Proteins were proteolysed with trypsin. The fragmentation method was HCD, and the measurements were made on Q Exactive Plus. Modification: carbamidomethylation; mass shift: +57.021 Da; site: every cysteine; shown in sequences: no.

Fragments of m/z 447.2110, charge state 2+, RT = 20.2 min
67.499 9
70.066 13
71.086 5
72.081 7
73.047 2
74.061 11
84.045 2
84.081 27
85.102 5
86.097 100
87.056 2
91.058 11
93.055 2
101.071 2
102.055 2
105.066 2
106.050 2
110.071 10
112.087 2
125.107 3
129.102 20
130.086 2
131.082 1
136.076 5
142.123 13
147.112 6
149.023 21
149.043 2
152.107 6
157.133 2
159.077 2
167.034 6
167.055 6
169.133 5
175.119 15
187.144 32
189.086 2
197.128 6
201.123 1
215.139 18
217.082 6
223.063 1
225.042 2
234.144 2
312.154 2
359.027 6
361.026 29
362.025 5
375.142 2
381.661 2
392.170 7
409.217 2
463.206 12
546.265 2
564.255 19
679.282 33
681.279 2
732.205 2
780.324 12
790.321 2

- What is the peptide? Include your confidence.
  LTDTAGCR (very strong)

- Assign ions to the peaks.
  {"immonium L/I": 86.097, "y(6)": 679.282, "a(2)": 187.144, "y(5)": 564.255, "b(2)": 215.139, "y(1)": 175.119, "y(7)": 780.324, "y(4)": 463.206, "immonium T": 74.061, "y(3)": 392.170, "int. TD": 217.082, "b(2)-H2O": 197.128, "int. TD-CO": 189.086, "b(3)-H2O": 312.154, "immonium R-NH3": 112.087, "y(7)-H2O++": 381.661, "y(3)-NH3": 375.142}

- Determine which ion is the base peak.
  Ion: immonium L/I. m/z: 86.097. Corresponds to the immonium ion of leucine or isoleucine.

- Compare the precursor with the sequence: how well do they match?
  Against the calculated m/z of 447.2109, the error is +0.2 ppm.

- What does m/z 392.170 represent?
  The peak at m/z 392.170 comes from y(3), that is, the last 3 residues (GCR), charge 1+.

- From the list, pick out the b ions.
  b2.